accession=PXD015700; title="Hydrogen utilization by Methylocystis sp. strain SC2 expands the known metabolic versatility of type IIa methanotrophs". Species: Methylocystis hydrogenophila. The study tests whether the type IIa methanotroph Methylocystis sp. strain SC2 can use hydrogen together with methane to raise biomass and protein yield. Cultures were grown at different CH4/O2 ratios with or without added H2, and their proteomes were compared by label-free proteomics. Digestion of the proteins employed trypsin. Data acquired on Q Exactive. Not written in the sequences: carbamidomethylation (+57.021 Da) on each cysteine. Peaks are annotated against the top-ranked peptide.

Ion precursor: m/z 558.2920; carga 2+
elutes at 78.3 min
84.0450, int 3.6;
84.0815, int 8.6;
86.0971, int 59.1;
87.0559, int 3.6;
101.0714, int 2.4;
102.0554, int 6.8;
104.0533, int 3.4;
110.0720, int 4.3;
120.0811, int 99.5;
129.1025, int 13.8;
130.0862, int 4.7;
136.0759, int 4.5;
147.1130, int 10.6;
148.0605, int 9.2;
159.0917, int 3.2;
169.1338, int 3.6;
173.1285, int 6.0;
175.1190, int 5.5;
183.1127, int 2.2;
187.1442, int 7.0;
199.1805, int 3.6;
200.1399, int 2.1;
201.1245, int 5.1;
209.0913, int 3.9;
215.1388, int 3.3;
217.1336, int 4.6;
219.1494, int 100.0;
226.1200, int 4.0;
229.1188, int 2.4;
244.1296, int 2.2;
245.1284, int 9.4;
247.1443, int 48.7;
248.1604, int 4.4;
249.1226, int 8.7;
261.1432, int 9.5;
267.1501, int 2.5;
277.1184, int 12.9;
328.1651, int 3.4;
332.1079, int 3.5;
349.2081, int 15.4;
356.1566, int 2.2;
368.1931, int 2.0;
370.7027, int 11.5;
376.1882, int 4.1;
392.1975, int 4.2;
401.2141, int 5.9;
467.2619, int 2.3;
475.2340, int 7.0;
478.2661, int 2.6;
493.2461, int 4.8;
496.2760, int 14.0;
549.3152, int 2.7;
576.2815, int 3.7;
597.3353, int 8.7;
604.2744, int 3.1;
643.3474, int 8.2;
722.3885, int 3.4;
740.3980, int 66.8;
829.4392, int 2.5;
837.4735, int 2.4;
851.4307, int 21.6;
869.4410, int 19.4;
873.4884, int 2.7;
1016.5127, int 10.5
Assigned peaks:
ion	m/z
y1+	147.11
y2+	248.16
y3+	349.21
y4+	496.28
y5+	643.35
y6+	740.40
y6++	370.70
y7+	869.44
y8+	1016.51
b2+	247.14
b3+	376.19
y1-H2O+	129.10
y1-NH3+	130.09
y4-H2O+	478.27
y6-H2O+	722.39
y7-H2O+	851.43
a2+	219.15
internal-PF-CO	217.13
internal-PF	245.13
internal-FT	249.12
internal-FE	277.12
internal-PFF	392.20
internal-PFFT	493.25
E-H2O immonium	84.05
K-NH3 immonium	84.08
E immonium	102.06
F immonium	120.08
Best candidate: VFEPFFTTK
Confidence in the match: 99%
Formula: C56H78N10O14 | Calculated monoisotopic mass: 1114.5699 Da | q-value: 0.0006 | Residues the ladder does not order: none